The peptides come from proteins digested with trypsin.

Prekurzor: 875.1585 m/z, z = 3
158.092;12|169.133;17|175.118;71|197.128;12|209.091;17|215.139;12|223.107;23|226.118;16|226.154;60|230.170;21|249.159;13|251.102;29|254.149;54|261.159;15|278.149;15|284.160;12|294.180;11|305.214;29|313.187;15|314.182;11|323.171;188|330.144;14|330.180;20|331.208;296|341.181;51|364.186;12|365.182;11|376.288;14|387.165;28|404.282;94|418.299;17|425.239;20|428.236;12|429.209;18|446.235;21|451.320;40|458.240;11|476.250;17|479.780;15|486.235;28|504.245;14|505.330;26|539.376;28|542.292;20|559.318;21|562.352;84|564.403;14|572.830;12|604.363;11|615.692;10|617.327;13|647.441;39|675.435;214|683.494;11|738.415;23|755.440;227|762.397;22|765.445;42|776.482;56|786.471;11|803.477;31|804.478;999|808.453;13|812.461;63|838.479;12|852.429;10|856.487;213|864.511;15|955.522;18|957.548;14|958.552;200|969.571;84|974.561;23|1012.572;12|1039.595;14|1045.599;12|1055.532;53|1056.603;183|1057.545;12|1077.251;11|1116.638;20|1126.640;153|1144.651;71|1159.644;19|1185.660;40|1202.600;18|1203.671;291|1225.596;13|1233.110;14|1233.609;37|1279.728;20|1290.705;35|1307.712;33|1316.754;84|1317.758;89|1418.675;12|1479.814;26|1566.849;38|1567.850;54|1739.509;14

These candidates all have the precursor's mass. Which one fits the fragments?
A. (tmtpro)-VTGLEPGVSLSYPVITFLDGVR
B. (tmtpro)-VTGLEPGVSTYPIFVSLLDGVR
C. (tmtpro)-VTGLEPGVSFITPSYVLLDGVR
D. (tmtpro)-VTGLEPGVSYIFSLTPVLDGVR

D
Counting the matched b and y ions gives 15 for A, 13 for B, 13 for C and 20 for D.

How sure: 0.99
Fragment ions: 804.48 -> b5 | 331.21 -> y3 | 1203.67 -> y11 | 755.44 -> y7 | 675.44 -> b4 | 856.49 -> y8 | 958.55 -> b7 | 1056.60 -> y10 | 1126.64 -> b9-H2O | 404.28 -> b1 | 1317.76 -> y12 13C | 969.57 -> y9 | 1316.75 -> y12 | 562.35 -> b3 | 1144.65 -> b9 | 175.12 -> y1 | 776.48 -> a5 | 254.15 -> PGV internal | 1567.85 -> y14 13C | 341.18 -> PGVS internal | 1185.66 -> y11-H2O | 647.44 -> a4 | 1566.85 -> y14 | 1307.71 -> b10 | 305.21 -> whole tag | 251.10 -> SY internal | 1479.81 -> y13 | 505.33 -> b2 | 738.42 -> y7-NH3 | 223.11 -> SY-CO internal | 446.24 -> y4 | 559.32 -> y5 | 542.29 -> y5-NH3 | 425.24 -> PVLD internal | 429.21 -> y4-NH3 | 169.13 -> PV-CO internal | 261.16 -> IF internal | 504.25 -> PGVSY internal | 376.29 -> a1 | 617.33 -> PGVSYI internal | 158.09 -> y1-NH3 | 215.14 -> LT internal | 364.19 -> SYI internal | 838.48 -> y8-H2O | 197.13 -> PV internal | 314.18 -> y3-NH3 | 786.47 -> b5-H2O